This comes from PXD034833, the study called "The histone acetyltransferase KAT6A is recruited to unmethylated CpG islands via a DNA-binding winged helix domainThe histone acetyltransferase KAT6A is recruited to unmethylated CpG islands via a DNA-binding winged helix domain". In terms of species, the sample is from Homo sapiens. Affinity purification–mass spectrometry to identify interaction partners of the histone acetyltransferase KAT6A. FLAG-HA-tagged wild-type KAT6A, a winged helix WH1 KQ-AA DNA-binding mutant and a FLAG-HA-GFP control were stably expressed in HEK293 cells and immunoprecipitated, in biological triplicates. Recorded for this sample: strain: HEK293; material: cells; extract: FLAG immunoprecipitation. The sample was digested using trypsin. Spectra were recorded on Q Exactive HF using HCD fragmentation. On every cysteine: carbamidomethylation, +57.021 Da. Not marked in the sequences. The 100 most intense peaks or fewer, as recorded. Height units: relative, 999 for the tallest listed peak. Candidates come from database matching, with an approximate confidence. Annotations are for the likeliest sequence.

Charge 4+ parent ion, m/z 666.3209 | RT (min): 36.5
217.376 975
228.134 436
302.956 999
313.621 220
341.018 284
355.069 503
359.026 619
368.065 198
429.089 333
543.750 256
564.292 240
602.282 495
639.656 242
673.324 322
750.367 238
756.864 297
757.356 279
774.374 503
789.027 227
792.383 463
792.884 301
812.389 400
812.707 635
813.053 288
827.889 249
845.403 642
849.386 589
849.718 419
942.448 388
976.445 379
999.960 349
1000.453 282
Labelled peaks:
ion	m/z
b12-H2O²⁺	602.282
y15²⁺	792.383
b2	228.134
y23³⁺	812.389
y18²⁺	942.448
y19²⁺	999.960
y15²⁺+i	792.884
y14²⁺	756.864
y19²⁺+i	1000.453
y16²⁺	827.889
y21³⁺	750.367
Sequence: VQADIHDTQAAAADEHRTGSTQSPR [0.90]
Chemical formula: C107H172N38O42
Precursor error: +2.0 ppm
Bond coverage: 7 of 24
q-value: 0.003
Source protein: TGF-beta-activated kinase 1 and MAP3K7-binding protein 3 (TAB3, Q8N5C8)
Location: 650-674